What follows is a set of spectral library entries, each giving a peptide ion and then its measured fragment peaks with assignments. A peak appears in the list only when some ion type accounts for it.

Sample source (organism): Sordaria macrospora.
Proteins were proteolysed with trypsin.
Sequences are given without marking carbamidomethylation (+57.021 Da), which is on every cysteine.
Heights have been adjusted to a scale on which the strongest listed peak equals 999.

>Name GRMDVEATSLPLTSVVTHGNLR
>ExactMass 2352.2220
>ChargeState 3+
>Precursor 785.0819
175.12 | 31 y1+
183.15 | 87 internal LP-CO
187.11 | 16 internal SV
201.12 | 12 internal SL
211.14 | 118 internal LP
294.18 | 79 internal PLT-H2O
298.67 | 15 y5++
312.19 | 91 internal PLT
380.17 | 21 b7++
459.27 | 171 y4+
460.20 | 45 b4+
491.78 | 17 y9++
521.76 | 16 b10-H2O++
596.33 | 181 y5+
688.30 | 86 b6+
697.37 | 436 y6+
759.34 | 68 b7+
796.44 | 476 y7+
842.37 | 18 b8-H2O+
860.39 | 45 b8+
895.51 | 181 y8+
929.42 | 396 b9-H2O+
947.42 | 383 b9+
982.55 | 409 y9+
1032.51 | 326 a10+
1042.49 | 36 b10-H2O+
1060.51 | 999 b10+
1083.59 | 467 y10+
1196.67 | 141 y11+
1270.63 | 41 b12+
1276.70 | 32 y12-NH3+
1293.73 | 734 y12+
1441.69 | 26 b14-NH3+
END
Est. probability: 0.99

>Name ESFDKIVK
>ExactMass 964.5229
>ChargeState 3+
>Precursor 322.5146
72.08 | 126 immonium V
74.06 | 15 y1++
84.05 | 466 immonium E-H2O
84.08 | 402 immonium K-NH3
86.10 | 271 immonium L/I
88.04 | 36 immonium D
101.11 | 10 immonium K
102.06 | 68 a1+
120.08 | 999 immonium F
129.10 | 631 y1-H2O+
130.09 | 230 y1-NH3+
147.11 | 384 y1+
185.16 | 50 internal IV-CO
199.07 | 78 b2-H2O+
207.11 | 210 internal SF-CO
213.16 | 18 internal IV
217.10 | 29 internal SF-H2O
228.17 | 36 y2-H2O+
235.11 | 63 internal SF
235.67 | 58 y4-NH3++
244.13 | 98 internal DK
244.19 | 17 y4++
246.18 | 235 y2+
263.10 | 56 internal FD
292.69 | 12 y5-H2O++
293.18 | 19 y5-NH3++
357.21 | 54 internal DKI
359.26 | 142 y3+
375.23 | 87 y6++
391.20 | 13 internal FDK
418.75 | 54 y7++
456.28 | 72 internal DKIV
487.36 | 60 y4+
504.28 | 52 internal FDKI
584.38 | 12 y5-H2O+
602.39 | 302 y5+
END
Est. probability: 0.99

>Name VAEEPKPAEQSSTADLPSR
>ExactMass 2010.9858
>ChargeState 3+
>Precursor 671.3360
143.12 | 379 a2+
145.10 | 30 internal TA-CO
161.09 | 35 internal ST-CO
169.10 | 26 internal PA
171.11 | 540 b2+
173.09 | 53 internal TA
175.12 | 84 y1+
189.09 | 29 internal ST
201.09 | 104 internal AE
226.15 | 459 internal PK
241.08 | 60 internal EE-H2O
259.09 | 103 internal EE
298.14 | 58 internal PAE
300.15 | 188 b3+
330.13 | 67 internal AEE
342.18 | 82 y3-NH3+
359.20 | 438 y3+
401.20 | 38 a4+
426.20 | 82 internal PAEQ
429.20 | 156 b4+
472.29 | 999 y4+
523.29 | 139 internal PKPAE
587.32 | 633 y5+
651.34 | 271 internal PKPAEQ
658.35 | 618 y6+
679.83 | 45 y13++
759.40 | 591 y7+
846.43 | 478 y8+
848.41 | 104 y16-NH3++
933.46 | 587 y9+
948.44 | 37 y18-NH3++
951.48 | 179 b9+
1061.52 | 108 y10+
1079.53 | 75 b10+
1341.63 | 47 y13-NH3+
1358.65 | 401 y13+
1583.80 | 320 y15+
1824.87 | 108 y17-NH3+
END
Est. probability: 0.99

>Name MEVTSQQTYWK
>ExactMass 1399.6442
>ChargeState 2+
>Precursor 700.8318
101.07 | 122 immonium Q
102.06 | 85 immonium E
104.05 | 232 immonium M
129.10 | 254 y1-H2O+
130.09 | 81 y1-NH3+
136.08 | 285 immonium Y
147.11 | 194 y1+
159.09 | 98 immonium W
233.10 | 587 a2+
261.09 | 999 b2+
333.19 | 143 y2+
360.16 | 114 b3+
496.25 | 146 y3+
597.30 | 139 y4+
725.36 | 97 y5+
836.39 | 84 y6-NH3+
853.42 | 61 y6+
940.46 | 371 y7+
1041.50 | 513 y8+
1140.57 | 386 y9+
END
Est. probability: 0.99

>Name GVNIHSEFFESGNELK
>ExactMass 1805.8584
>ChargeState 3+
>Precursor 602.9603
129.10 | 737 a2+
130.09 | 41 y1-NH3+
147.11 | 133 y1+
157.10 | 154 b2+
225.10 | 65 internal HS
242.19 | 29 y2-H2O+
244.09 | 76 internal NE
249.12 | 113 internal EF-CO
251.15 | 28 internal IH
259.10 | 40 internal SGN
260.20 | 241 y2+
271.14 | 62 b3+
277.12 | 106 internal EF
301.11 | 87 internal GNE
365.19 | 85 internal NIH
371.23 | 41 y3-H2O+
388.14 | 122 internal ESGN
389.24 | 44 y3+
452.22 | 24 internal NIHS
501.21 | 93 internal HSEF
503.28 | 42 y4+
521.28 | 109 b5+
560.31 | 280 y5+
608.31 | 28 b6+
647.34 | 999 y6+
719.35 | 107 b7-H2O+
737.36 | 197 b7+
758.37 | 204 y7-H2O+
759.36 | 91 y7-NH3+
776.38 | 581 y7+
867.40 | 52 b8-NH3+
884.43 | 415 b8+
923.44 | 140 y8+
1014.46 | 34 b9-NH3+
1031.48 | 47 b9+
1286.57 | 30 y11+
END
Est. probability: 0.99